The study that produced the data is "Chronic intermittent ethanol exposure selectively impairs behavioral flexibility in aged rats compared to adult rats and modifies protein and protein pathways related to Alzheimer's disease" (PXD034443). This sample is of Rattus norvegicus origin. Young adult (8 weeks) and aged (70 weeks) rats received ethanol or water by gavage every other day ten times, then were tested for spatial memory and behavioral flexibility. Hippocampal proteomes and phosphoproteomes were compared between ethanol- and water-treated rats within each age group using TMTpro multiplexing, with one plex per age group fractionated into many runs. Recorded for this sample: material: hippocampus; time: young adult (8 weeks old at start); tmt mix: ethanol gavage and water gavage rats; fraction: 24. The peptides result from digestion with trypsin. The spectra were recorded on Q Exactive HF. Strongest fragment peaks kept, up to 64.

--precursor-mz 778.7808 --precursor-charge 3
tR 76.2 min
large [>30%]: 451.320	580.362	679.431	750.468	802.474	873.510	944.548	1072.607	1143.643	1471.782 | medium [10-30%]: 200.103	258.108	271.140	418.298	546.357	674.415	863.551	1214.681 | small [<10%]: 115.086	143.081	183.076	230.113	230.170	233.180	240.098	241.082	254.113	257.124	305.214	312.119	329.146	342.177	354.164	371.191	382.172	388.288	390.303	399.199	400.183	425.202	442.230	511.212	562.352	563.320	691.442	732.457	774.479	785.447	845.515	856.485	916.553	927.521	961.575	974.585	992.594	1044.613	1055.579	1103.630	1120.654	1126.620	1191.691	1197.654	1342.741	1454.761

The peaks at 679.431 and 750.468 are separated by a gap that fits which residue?
The gap amounts to 71.037; the matching residue is alanine (A) at residue mass 71.037.

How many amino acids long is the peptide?
A total of 16 residues.

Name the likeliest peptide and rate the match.
[+304.2071]-LQQQAAQAAQELAVEK[+304.2071] [0.99]

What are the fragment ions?
451.320: y1, 580.362: y2, 679.431: y3, 750.468: y4, 863.551: y5, 992.594: y6, 1120.654: y7, 1191.691: y8, 418.298: b1, 546.357: b2, 674.415: b3, 802.474: b4, 873.510: b5, 944.548: b6, 1072.607: b7, 1143.643: b8, 1214.681: b9, 1342.741: b10, 1471.782: b11, 562.352: y2-H2O, 732.457: y4-H2O, 974.585: y6-H2O, 1103.630: y7-NH3, 785.447: b4-NH3, 856.485: b5-NH3, 927.521: b6-NH3, 1055.579: b7-NH3, 1126.620: b8-NH3, 1197.654: b9-NH3, 1454.761: b11-NH3, 390.303: a1, 774.479: a4, 845.515: a5, 916.553: a6, 1044.613: a7, 115.086: int(AA-CO), 143.081: int(AA), 200.103: int(QA), 230.113: int(QE-CO), 240.098: int(QE-H2O), 257.124: int(QQ), 258.108: int(QE), 271.140: int(QAA), 329.146: int(AQE), 342.177: int(AAQA), 371.191: int(QEL), 399.199: int(QQAA), 400.183: int(AAQE), 442.230: int(AQEL), 305.214: intact tag